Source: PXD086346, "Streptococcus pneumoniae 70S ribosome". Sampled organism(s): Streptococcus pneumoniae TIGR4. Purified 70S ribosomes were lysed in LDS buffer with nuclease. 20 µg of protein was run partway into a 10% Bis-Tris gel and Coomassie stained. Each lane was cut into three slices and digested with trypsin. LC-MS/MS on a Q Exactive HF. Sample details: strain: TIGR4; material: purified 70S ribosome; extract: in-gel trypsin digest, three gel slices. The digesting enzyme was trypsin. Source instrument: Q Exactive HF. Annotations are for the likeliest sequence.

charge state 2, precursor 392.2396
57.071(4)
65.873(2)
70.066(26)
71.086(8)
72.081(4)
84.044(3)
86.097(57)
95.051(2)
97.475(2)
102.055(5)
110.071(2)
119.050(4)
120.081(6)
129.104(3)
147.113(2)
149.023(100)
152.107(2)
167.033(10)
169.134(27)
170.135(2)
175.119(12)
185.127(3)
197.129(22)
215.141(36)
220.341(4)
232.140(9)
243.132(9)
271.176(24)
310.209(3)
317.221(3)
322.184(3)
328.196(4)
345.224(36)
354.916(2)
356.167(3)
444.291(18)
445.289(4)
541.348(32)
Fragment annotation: 70.066 [P immonium] | 72.081 [V immonium] | 84.044 [E-18 immonium] | 86.097 [L/I immonium] | 102.055 [E immonium] | 169.134 [PV-28 internal] | 175.119 [y1] | 197.129 [PV internal] | 215.141 [a2] | 232.140 [y2] | 243.132 [b2] | 271.176 [y5(2+)] | 328.196 [y3-17] | 345.224 [y3] | 444.291 [y4] | 541.348 [y5]
Match: LEPVIGR, very high, 99%
Modified residues: none; Formula: C35H62N10O10; Monoisotopic mass: 782.4650 Da; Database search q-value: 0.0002; Protein match: ATP-dependent Clp protease, ATP-binding subunit (SP_2194, A0A0H2USJ7); Species: Streptococcus pneumoniae; Residues whose order the peaks leave open: L1-E2